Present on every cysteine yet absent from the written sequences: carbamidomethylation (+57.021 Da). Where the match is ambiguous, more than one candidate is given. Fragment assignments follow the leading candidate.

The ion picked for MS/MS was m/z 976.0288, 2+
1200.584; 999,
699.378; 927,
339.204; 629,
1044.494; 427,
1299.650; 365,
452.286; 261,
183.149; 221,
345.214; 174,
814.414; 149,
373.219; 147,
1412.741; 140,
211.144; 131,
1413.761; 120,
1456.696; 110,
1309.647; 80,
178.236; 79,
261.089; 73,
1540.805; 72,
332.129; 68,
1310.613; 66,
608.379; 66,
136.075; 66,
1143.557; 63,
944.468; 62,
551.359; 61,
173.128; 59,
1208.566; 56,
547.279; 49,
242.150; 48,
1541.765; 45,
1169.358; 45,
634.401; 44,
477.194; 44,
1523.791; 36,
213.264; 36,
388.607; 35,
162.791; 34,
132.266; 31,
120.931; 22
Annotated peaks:
mz,ion
373.219,y3+
699.378,y7+
814.414,y8+
1044.494,y10+
1143.557,y11+
1200.584,y12+
1299.650,y13+
1412.741,y14+
1540.805,y15+
173.128,a2+
183.149,int. PI-CO
211.144,int. PI
242.150,int. IQ
339.204,int. PIQ
452.286,int. PIQL
551.359,int. PIQLV
608.379,int. PIQLVG
Sequences that fit:
#1 TVPIQLVGVTEN(+0.98)GPATPTR (prob. 99%)
PTMs: deamidation on N12 | Theoretical neutral mass: 1950.0422 Da | Error: +0.4 ppm | Intensity explained: 78% | Backbone bonds with an ion: 9 of 18 | Taxon: Trichoplusia ni | Measured neutral mass: 1950.043 Da | Stretches of unproven order: T1-I4, T10-E11, G13-T16, P17-R19

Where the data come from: The study's record names Spodoptera frugiperda and Trichoplusia ni. Sample conditions: strain: High Five; material: cells; extract: tryptic peptides, high pH reversed-phase prefractionated; method: MaxQuant Andromeda peak list, HCD FTMS. Proteins were subjected to digestion with trypsin. Where isotope peaks gave a fragment's charge, it was converted to its singly charged m/z.